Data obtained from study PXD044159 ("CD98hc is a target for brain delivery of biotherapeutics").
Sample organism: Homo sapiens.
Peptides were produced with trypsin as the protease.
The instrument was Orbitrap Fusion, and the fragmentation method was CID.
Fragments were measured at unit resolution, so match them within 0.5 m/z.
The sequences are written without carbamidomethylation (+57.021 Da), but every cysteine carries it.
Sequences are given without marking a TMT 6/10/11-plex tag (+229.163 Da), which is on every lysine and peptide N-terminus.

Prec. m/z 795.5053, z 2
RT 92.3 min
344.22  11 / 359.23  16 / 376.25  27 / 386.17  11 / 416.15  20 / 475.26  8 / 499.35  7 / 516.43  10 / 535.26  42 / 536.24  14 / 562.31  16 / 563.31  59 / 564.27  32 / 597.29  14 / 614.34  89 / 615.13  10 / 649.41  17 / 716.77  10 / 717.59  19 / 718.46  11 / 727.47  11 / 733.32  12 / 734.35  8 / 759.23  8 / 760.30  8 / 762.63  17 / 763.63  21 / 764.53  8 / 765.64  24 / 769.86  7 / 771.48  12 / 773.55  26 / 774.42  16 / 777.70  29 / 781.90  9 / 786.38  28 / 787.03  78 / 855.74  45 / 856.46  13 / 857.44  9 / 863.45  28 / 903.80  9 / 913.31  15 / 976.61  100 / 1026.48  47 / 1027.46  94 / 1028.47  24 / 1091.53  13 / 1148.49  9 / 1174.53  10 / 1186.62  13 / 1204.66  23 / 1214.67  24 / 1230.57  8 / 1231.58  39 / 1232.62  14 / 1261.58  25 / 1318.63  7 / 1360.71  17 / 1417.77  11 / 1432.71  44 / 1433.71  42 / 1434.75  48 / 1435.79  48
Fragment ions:
y(7)	976.61
b(3)	614.34
parent-H2O 2+	786.38
y(6)	863.45
y(1)	376.25
b(9)	1214.67
y(9)	1204.66
y(4)	649.41
y(1)-NH3	359.23
y(3)	562.31
b(3)-NH3	597.29
y(8)	1091.53
b(4)	727.47
b(1)	386.17
y(2)	475.26
b(2)	499.35
Likeliest peptide: RIDITLSSVK [99%]
Modifications: only the fixed ones
Molecular formula: C65[13C]8H130N16[15N]2O20
Precursor mass error: +2.7 ppm
From protein: Galectin-3-binding protein (LGALS3BP, Q08380)
Protein's organism: Homo sapiens
Order not fixed by the main ion series: T5-L6